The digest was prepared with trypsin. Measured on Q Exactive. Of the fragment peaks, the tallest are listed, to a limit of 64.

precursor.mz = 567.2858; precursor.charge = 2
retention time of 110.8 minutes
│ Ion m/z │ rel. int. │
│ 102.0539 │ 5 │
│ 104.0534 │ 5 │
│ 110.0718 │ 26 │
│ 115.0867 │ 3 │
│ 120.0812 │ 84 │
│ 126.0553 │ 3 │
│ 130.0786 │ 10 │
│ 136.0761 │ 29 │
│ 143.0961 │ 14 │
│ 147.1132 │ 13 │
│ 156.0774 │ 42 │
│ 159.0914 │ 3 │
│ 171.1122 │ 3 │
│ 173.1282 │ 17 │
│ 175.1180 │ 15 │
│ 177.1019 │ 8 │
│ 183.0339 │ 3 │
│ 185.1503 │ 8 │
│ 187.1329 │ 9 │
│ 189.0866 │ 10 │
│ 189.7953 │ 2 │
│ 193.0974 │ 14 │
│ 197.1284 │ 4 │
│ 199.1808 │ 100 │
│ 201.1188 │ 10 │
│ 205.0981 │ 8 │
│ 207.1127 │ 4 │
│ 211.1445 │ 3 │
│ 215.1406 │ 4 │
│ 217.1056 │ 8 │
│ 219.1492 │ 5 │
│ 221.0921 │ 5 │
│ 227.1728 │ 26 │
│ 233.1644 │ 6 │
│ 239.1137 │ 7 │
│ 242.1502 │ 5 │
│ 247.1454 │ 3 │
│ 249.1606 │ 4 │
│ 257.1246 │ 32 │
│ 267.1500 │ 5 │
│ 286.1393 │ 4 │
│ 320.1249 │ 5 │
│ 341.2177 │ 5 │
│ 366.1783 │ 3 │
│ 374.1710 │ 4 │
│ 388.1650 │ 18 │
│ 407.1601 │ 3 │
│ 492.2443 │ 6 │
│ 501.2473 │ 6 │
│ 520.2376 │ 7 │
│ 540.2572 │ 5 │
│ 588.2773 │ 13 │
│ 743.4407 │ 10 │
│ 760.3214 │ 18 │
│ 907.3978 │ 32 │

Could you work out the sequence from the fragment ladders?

The precursor's neutral mass is 1132.557 Da, given m/z 567.2858 and charge 2+.

y series | from C-terminus | start H2O + H+ (19.018):
y1 156.0774: +137.0596 = H
y2 257.1246: +101.0472 = T
y3 388.1650: +131.0404 = M
y4 501.2473: +113.0823 = L/I
y5 588.2773: +87.0300 = S
y7 760.3214: +172.0441 = a gap consistent with D + G
y8 907.3978: +147.0764 = F
End of the y ladder to MH+: 226.17 = a gap consistent with L/I + L/I

Together the steps give <gap 226.17>F<gap 172.0441>SLMTH, with each open stretch written as its mass. Leu and Ile weigh the same, so both are written L.

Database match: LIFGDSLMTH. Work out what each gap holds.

226.17: LI, 226.168 by calculation
172.0441: GD, 172.048 by calculation
Total: 1132.559 Da calculated, 1132.557 Da from the precursor.

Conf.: confident, 99%
Assignments: {"imm M": 104.0534, "imm H": 110.0718, "imm F": 120.0812, "y1": 156.0774, "internal-FG-CO": 177.1019, "a2": 199.1808, "internal-FG": 205.0981, "b2": 227.1728, "y2-H2O": 239.1137, "y2": 257.1246, "internal-FGD": 320.1249, "y3": 388.1650, "y4": 501.2473, "y5": 588.2773, "y7": 760.3214, "y8": 907.3978}